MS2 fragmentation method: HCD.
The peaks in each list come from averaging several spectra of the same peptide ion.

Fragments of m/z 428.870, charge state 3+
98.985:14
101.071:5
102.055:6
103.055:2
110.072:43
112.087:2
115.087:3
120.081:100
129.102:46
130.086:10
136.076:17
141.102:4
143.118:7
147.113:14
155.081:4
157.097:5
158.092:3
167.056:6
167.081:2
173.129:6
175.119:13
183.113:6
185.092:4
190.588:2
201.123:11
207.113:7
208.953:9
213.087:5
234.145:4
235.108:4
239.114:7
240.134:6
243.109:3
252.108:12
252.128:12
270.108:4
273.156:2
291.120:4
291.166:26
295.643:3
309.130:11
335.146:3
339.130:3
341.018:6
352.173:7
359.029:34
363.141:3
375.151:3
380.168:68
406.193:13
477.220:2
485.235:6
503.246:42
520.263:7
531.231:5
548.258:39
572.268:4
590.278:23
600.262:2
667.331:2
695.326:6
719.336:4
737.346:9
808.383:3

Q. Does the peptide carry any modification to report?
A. None to report.

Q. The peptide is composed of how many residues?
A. A total of 13 residues.

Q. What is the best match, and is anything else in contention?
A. HNGAPAFSPDGSK
ID confidence: very strong, 99%
Other possibilities: none

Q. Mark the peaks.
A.
120.081	imm F
380.168	b4
129.102	y1-H2O
110.072	imm H
503.246	y5
548.258	b6
291.166	y3
590.278	y6
147.113	y1
406.193	y4
252.128	y5++
252.108	b2
309.130	b3
130.086	y1-NH3
737.346	y7
239.114	b5++
352.173	a4
520.263	a6
207.113	int. FS-CO
695.326	b7
240.134	int. APA
485.235	y5-H2O
213.087	int. PD
157.097	int. SP-CO
531.231	b6-NH3
270.108	int. PDG
234.145	y2
185.092	int. SP
235.108	int. FS
291.120	b3-H2O
572.268	y6-H2O
719.336	y7-H2O
808.383	y8
295.643	y6++
363.141	b4-NH3
243.109	int. NGA
667.331	a7
190.588	b4++
273.156	y3-H2O
477.220	b5
167.081	int. SP-H2O

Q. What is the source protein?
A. Tol-Pal system protein TolB (tolB, P0A855), residues 245 to 257.